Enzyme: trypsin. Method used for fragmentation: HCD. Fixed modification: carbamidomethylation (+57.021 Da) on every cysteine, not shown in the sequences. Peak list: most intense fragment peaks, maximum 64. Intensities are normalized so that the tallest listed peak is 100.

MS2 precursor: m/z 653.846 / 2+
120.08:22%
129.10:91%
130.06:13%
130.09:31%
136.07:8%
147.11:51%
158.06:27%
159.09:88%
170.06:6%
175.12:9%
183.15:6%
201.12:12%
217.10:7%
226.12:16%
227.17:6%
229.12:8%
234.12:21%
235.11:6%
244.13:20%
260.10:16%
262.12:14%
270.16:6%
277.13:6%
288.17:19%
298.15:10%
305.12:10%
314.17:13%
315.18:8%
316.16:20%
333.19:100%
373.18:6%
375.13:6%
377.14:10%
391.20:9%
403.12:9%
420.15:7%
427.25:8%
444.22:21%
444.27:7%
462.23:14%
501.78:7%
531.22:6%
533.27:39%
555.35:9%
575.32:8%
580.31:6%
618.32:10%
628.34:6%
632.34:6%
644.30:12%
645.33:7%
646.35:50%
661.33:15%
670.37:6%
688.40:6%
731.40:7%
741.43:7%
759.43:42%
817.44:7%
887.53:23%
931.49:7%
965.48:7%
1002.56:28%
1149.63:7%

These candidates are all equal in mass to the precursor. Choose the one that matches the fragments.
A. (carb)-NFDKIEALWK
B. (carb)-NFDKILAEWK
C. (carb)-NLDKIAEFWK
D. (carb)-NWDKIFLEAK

B. b and y ions matched in the spectrum: 14 for A, 16 for B, 5 for C and 4 for D.

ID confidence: 99%
Fragment assignments: y1 at 147.11, y2 at 333.19, y3 at 462.23, y4 at 533.27, y5 at 646.35, y6 at 759.43, y7 at 887.53, y7(2+) at 444.27, y8 at 1002.56, y8(2+) at 501.78, y9 at 1149.63, y9(2+) at 575.32, b1 at 158.06, b2 at 305.12, b3 at 420.15, b5 at 661.33, y1-H2O at 129.10, y1-NH3 at 130.09, y2-H2O at 315.18, y2-NH3 at 316.16, y3-H2O at 444.22, y5-H2O at 628.34, y6-H2O at 741.43, b3-NH3 at 403.12, b4-NH3 at 531.22, b5-NH3 at 644.30, a2 at 277.13, precursor-NH3(2+) at 645.33, IL internal at 227.17, DK internal at 244.13, LAE internal at 314.17, FDK internal at 391.20, ILAE internal at 427.25, Imm-F at 120.08, Imm-W at 159.09